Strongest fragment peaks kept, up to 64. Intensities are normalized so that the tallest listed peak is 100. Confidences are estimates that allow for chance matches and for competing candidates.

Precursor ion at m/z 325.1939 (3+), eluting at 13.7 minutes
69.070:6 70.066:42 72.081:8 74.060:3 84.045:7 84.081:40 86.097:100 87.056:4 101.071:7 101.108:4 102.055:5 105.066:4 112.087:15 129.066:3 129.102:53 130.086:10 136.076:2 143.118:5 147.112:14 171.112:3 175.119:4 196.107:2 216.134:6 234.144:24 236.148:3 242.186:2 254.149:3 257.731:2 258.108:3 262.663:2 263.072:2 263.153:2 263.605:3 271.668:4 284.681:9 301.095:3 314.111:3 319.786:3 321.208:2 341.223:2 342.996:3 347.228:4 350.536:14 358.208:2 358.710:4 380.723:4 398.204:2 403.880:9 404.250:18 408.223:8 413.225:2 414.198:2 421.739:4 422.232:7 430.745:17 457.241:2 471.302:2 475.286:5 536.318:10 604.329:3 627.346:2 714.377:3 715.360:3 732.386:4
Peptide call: IKQEAGLSK [very high]
Mods: none
Calculated mass: 972.5604 Da
Cleavages seen: 8 of 8
Taxon: Homo sapiens
Order taken from the database: none
Fragment annotation:
69.070 6 unassigned
70.066 42 unassigned
72.081 8 unassigned
74.060 3 y1 2+
84.045 7 immonium E-H2O
84.081 40 immonium K-NH3
86.097 100 immonium L/I
87.056 4 unassigned
101.071 7 immonium Q
101.108 4 immonium K
102.055 5 immonium E
105.066 4 unassigned
112.087 15 unassigned
129.066 3 internal-AG
129.102 53 y1-H2O
130.086 10 y1-NH3
136.076 2 unassigned
143.118 5 internal-GL-CO
147.112 14 y1
171.112 3 internal-GL
175.119 4 unassigned
196.107 2 unassigned
216.134 6 y2-H2O
234.144 24 y2
236.148 3 unassigned
242.186 2 b2
254.149 3 unassigned
257.731 2 unassigned
258.108 3 internal-QE
262.663 2 unassigned
263.072 2 unassigned
263.153 2 unassigned
263.605 3 unassigned
271.668 4 unassigned
284.681 9 unassigned
301.095 3 unassigned
314.111 3 unassigned
319.786 3 unassigned
321.208 2 unassigned
341.223 2 unassigned
342.996 3 unassigned
347.228 4 y3
350.536 14 unassigned
358.208 2 unassigned
358.710 4 unassigned
380.723 4 unassigned
398.204 2 unassigned
403.880 9 unassigned
404.250 18 y4
408.223 8 unassigned
413.225 2 unassigned
414.198 2 unassigned
421.739 4 y8-H2O 2+
422.232 7 y8-NH3 2+
430.745 17 y8 2+
457.241 2 internal-KQEA
471.302 2 unassigned
475.286 5 y5
536.318 10 unassigned
604.329 3 y6
627.346 2 b6
714.377 3 y7-H2O
715.360 3 y7-NH3
732.386 4 y7

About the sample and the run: Origin (species): Homo sapiens. Sample details: strain: HEK293T; material: cells. The peptides come from proteins digested with trypsin. Fragmentation technique: HCD.